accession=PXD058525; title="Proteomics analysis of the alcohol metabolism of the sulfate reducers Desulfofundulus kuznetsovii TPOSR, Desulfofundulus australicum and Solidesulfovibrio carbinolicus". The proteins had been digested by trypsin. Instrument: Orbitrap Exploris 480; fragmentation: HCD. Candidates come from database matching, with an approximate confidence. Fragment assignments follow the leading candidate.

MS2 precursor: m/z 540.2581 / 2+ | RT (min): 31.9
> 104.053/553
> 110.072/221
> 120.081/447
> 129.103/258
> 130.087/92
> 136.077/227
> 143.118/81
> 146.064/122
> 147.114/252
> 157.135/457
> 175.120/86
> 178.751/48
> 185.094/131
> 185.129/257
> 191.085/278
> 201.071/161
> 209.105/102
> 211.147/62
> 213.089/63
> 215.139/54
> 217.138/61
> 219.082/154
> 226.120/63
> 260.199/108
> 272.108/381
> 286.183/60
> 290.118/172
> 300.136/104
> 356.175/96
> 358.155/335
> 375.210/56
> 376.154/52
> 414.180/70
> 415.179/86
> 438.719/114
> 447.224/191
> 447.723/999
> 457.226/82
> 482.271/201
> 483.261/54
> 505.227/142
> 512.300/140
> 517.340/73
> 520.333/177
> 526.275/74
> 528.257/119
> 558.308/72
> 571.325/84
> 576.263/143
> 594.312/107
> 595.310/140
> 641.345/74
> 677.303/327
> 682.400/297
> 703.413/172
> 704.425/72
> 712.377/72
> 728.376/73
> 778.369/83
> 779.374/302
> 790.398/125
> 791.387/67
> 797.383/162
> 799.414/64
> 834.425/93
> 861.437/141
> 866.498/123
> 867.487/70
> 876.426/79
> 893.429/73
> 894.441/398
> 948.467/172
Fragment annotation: 104.053 is Imm-M; 120.081 is Imm-F; 272.108 is b3-H2O; 358.155 is y3; 191.085 is a2; 110.072 is Imm-H; 290.118 is b3; 948.467 is y9; 201.071 is b2-H2O; 219.082 is b2; 576.263 is y5; 505.227 is y4; 861.437 is y8; 790.398 is y7; 356.175 is AFH internal; 457.226 is TAFH internal
Likeliest peptide: MSALTAFHAM
Match confidence: confident
Elemental formula: C47H74N12O13S2; Calculated monoisotopic mass: 1078.4940 Da; Intensity explained: 31%; Backbone bonds with an ion: 6 of 9; Measured neutral mass: 1078.502 Da; Peptide ends: one end was not made by the enzyme